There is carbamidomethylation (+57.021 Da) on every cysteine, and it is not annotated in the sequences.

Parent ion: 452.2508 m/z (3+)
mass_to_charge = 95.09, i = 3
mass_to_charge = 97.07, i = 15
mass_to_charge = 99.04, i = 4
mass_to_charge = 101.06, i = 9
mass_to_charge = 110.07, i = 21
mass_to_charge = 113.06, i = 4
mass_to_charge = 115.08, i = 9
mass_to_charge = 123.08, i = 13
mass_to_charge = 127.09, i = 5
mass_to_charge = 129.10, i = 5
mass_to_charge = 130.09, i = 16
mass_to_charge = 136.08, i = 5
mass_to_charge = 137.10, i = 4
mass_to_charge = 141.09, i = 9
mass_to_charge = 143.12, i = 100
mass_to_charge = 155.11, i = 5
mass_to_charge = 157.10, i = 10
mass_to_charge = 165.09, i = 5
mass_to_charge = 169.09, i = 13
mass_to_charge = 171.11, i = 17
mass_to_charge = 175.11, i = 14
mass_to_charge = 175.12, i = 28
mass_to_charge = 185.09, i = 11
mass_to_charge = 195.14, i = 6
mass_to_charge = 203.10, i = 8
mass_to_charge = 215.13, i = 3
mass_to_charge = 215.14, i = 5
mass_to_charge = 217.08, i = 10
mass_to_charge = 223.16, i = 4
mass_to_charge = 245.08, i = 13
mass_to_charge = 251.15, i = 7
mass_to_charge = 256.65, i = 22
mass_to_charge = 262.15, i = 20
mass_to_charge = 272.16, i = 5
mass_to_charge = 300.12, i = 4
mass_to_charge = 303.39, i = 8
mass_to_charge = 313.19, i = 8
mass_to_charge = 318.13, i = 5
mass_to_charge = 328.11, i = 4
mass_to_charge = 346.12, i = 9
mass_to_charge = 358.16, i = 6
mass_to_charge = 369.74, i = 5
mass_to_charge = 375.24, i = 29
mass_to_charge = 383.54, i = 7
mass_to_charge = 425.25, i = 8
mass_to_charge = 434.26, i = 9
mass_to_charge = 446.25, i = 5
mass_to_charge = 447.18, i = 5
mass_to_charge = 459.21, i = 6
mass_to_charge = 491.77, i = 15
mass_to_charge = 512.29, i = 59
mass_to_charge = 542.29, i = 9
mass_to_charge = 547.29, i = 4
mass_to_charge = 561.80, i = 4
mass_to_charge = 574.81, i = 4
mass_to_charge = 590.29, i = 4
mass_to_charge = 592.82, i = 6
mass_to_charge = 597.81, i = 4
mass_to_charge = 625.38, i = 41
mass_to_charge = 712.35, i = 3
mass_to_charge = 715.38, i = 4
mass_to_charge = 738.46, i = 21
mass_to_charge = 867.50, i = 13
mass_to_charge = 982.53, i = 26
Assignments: imm H = 110.07, a(2) = 143.12, b(2) = 171.11, int TT-CO = 175.11, y(1) = 175.12, int TT-H2O = 185.09, int TT = 203.10, int LT = 215.14, int TD = 217.08, int LH-CO = 223.16, int DE = 245.08, int LH = 251.15, y(4)²⁺ = 256.65, y(2) = 262.15, b(3) = 272.16, int TTD-H2O = 300.12, y(5)²⁺ = 313.19, int TTD = 318.13, int TDE-H2O = 328.11, int TDE = 346.12, int DEL = 358.16, y(6)²⁺ = 369.74, y(3) = 375.24, y(7)-H2O²⁺ = 425.25, y(7)²⁺ = 434.26, precursor-H2O³⁺ = 446.25, int TTDE = 447.18, int TDEL = 459.21, y(8)²⁺ = 491.77, y(4) = 512.29, y(9)²⁺ = 542.29, y(10)²⁺ = 592.82, y(5) = 625.38, b(7)-H2O = 712.35, y(6) = 738.46, y(7) = 867.50, y(8) = 982.53
Putative IDs:
1. GLTTDELLHISR - 0.99
Modifications: none; Calculated monoisotopic mass: 1353.7252 Da; Precursor error: +3.9 ppm; Matched intensity: 76%; Taxon: Methanococcus maripaludis; Neutral mass: 1353.731 Da; Specificity: one end was not made by the enzyme

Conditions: In terms of species, the sample is from Methanococcus maripaludis. Sample details: strain: JJ (DSM 2067); genome: CP026606; material: cells; medium: McSe medium. The digestion used trypsin. Mass spectrometer Q Exactive, fragmentation HCD.